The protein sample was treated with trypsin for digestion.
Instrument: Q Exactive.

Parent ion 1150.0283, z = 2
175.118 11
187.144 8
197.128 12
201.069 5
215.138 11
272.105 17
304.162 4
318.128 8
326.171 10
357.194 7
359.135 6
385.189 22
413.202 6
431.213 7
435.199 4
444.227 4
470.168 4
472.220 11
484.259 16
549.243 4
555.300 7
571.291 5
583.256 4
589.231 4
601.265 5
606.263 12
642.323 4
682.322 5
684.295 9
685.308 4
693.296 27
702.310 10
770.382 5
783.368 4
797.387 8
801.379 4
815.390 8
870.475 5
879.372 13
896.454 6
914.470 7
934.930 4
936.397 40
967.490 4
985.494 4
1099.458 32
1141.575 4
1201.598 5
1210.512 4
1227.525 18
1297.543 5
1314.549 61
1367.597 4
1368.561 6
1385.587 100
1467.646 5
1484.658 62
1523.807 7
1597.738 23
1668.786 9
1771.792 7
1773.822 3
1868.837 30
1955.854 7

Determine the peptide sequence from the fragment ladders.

Precursor neutral mass is 2298.042 Da (m/z 1150.0283, charge state 2+).

y series read C-terminus first; origin at water plus a proton (19.018):
y1 175.118: +156.100 = R
y2 304.162: +129.044 = E
y3 435.199: +131.037 = M
y4 549.243: +114.044 = N
y5 606.263: +57.020 = G
y6 693.296: +87.033 = S
y7 879.372: +186.076 = W
y8 936.397: +57.025 = G
y9 1099.458: +163.061 = Y
y10 1227.525: +128.067 = Q
y11 1314.549: +87.024 = S
y12 1385.587: +71.038 = A
y13 1484.658: +99.071 = V
y14 1597.738: +113.080 = L/I
y15 1668.786: +71.048 = A
y16 1771.792: +103.006 = C
y17 1868.837: +97.045 = P
y18 1955.854: +87.017 = S
From the last y ion to the intact peptide (MH+): 343.20 = an open gap

Reading from the N-terminal end, the b series starts at a proton (1.007):
b2 215.138: +214.131 = tentatively L/I + T, order unknown
b4 431.213: +216.075 = tentatively D + T, or E + S, order unknown
b? 702.310: +271.097 = an open gap
b? 815.390: +113.080 = L/I
b? 914.470: +99.080 = V
b? 985.494: +71.024 = A

The complement of y 1955.854 lies 129.06 from b 215.138: E

Combined: [214.131]ESPCALVASQYGWSGNMER. These steps give only the mass of each gap. Each L may be isoleucine.

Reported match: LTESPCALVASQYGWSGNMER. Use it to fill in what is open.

214.131: LT, 214.132 by calculation
The peptide's calculated mass is 2298.041 Da.

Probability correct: 99%
Assignments: 1385.587 -> y12, 1484.658 -> y13, 1314.549 -> y11, 936.397 -> y8, 1099.458 -> y9, 1868.837 -> y17, 693.296 -> y6, 1597.738 -> y14, 385.189 -> internal PCAL, 1227.525 -> y10, 272.105 -> internal PCA, 484.259 -> internal PCALV, 879.372 -> y7, 197.128 -> b2-H2O, 606.263 -> y5, 175.118 -> y1, 215.138 -> b2, 702.310 -> b7, 326.171 -> b3-H2O, 1668.786 -> y15, 684.295 -> b7-H2O, 187.144 -> a2, 815.390 -> b8, 797.387 -> b8-H2O, 318.128 -> internal TES, 431.213 -> b4, 1771.792 -> y16, 1955.854 -> y18, 914.470 -> b9, 1368.561 -> y12-NH3, 359.135 -> internal SPCA, 413.202 -> b4-H2O, 896.454 -> b9-H2O, 1467.646 -> y13-NH3, 201.069 -> internal PC, 589.231 -> y5-NH3, 934.930 -> y17++, 985.494 -> b10, 304.162 -> y2, 549.243 -> y4, 435.199 -> y3, 967.490 -> b10-H2O